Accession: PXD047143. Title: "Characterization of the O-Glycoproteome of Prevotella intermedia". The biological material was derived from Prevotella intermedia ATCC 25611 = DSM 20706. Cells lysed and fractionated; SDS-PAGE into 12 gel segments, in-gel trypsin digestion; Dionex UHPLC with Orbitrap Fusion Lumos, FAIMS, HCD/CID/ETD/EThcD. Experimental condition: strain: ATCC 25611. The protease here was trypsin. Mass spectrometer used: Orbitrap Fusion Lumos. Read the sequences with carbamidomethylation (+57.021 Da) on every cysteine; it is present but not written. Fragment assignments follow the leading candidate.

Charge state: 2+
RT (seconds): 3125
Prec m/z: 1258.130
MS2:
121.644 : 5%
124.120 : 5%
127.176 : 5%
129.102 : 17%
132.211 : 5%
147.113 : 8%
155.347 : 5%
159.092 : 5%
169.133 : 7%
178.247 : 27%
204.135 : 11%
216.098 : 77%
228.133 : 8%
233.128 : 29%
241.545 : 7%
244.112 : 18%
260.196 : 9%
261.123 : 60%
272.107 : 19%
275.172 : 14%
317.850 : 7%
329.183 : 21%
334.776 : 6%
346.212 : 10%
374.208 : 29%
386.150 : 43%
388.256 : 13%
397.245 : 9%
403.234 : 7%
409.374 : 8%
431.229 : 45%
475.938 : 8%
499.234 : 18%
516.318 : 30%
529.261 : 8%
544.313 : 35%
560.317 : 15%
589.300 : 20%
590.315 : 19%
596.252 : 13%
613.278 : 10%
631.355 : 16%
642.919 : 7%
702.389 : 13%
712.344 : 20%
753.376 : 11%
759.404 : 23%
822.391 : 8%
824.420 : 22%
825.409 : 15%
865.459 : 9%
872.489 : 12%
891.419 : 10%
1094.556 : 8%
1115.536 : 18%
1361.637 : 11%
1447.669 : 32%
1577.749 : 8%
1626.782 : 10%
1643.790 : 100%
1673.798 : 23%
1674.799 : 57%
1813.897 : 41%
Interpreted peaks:
147.11	y1 +K
204.14	y2 +G
275.17	y3 +A
388.26	y4 +I
590.32	y6 +SD
753.38	y7 +Y
824.42	y8 +A
1115.54	y10 +YQ
1447.67	y14
1643.79	y16 +PV
1813.90	y18 +GL
216.10	b2 +SQ
329.18	b3 +I
589.30	b5 +PY
702.39	b6 +I
759.40	b7 +G
872.49	b8 +L
129.10	y1-H2O
374.21	internal IPY
397.25	internal LPVS
431.23	internal PYIG
529.26	internal PVSSSA
544.31	internal PYIGL
Proposed peptides: {"SQIPYIGLPVSSSAYQAYSDIAGK": "45%", "SQIPYLGLPVSSSAYQAYSDIAGK": "45%"}